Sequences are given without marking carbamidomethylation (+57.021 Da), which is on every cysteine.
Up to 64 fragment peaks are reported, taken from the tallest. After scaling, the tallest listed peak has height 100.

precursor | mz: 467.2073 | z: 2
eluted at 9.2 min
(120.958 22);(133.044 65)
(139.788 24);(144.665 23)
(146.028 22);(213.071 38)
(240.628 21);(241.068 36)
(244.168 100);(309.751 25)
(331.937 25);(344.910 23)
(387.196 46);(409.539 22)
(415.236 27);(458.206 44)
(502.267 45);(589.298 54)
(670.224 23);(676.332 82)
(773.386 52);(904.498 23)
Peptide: CPSSSGNPK
Reliability: 99%
Modifications: only the fixed ones | Chemical formula: C36H60N12O15S | Calculated mass: 932.4022 Da | Mass error: -2.3 ppm | Explained intensity: 61% | Cleavages seen: 6 of 8 | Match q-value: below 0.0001 | Source protein: Protein LSM12 homolog A-like (LOC113491639, A0A7E5V8A1) | Protein positions: 43-51 | Neutral mass: 932.400 Da
Peak labels:
m/z 244.168: y2
m/z 676.332: y7
m/z 133.044: a1
m/z 589.298: y6
m/z 773.386: y8
m/z 387.196: y8++
m/z 502.267: y5
m/z 458.206: prec-H2O++
m/z 415.236: y4

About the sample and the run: organism=Trichoplusia ni. Digestion: trypsin. The spectra come from Orbitrap Exploris 480, and fragmentation was by HCD.